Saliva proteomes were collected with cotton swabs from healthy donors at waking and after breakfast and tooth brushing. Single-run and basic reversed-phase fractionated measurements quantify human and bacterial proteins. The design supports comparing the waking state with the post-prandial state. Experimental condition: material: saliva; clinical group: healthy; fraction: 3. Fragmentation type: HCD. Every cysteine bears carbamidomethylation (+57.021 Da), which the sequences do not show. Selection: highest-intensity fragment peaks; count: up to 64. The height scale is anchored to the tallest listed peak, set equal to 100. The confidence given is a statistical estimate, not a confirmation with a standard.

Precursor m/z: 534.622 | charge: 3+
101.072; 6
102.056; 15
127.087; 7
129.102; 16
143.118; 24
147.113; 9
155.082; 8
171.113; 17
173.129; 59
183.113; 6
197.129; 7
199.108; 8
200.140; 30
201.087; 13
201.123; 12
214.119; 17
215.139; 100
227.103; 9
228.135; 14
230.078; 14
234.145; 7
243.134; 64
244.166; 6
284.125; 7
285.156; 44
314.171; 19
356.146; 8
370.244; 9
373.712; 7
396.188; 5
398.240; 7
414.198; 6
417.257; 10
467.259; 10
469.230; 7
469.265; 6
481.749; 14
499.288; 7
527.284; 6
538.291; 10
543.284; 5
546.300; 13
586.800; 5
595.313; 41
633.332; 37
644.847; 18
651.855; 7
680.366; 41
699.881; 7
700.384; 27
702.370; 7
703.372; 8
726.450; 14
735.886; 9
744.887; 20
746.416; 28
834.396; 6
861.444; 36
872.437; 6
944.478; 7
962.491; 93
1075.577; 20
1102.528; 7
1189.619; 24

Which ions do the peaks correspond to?
y1 +K at 147.113 | y3 +NR at 417.257 | y4 +E at 546.300 | y5 +S at 633.332 | y6 +L at 746.416 | y6++ at 373.712 | y7 +D at 861.444 | y8 +T at 962.491 | y8++ at 481.749 | y9 +I at 1075.577 | y9++ at 538.291 | y10 +N at 1189.619 | y10++ at 595.313 | y11++ +V at 644.847 | y12++ +A at 680.366 | y13++ +E at 744.887 | b2 +LE at 243.134 | b3 +A at 314.171 | b5 +VN at 527.284 | y1-H2O at 129.102 | y8-H2O at 944.478 | y10-NH3++ at 586.800 | y13-H2O++ at 735.886 | a2 at 215.139 | a5 at 499.288 | int(AV-CO) at 143.118 | int(AV) at 171.113 | int(LS-CO) at 173.129 | int(LS-H2O) at 183.113 | int(NI-CO) at 200.140 | int(EA) at 201.087 | int(LS) at 201.123 | int(VN) at 214.119 | int(NI) at 228.135 | int(AVN) at 285.156 | int(AVNI) at 398.240 | int(EAVN) at 414.198 | imm(E) at 102.056

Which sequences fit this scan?
LEAVNITDLSENRK
Confidence: high

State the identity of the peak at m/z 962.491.
The ion observed at m/z 962.491 is y8. It represents the last 8 residues (TDLSENRK), charge 1+.

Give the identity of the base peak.
At m/z 215.139: a2, corresponding to the first 2 residues (LE), charge 1+, minus CO.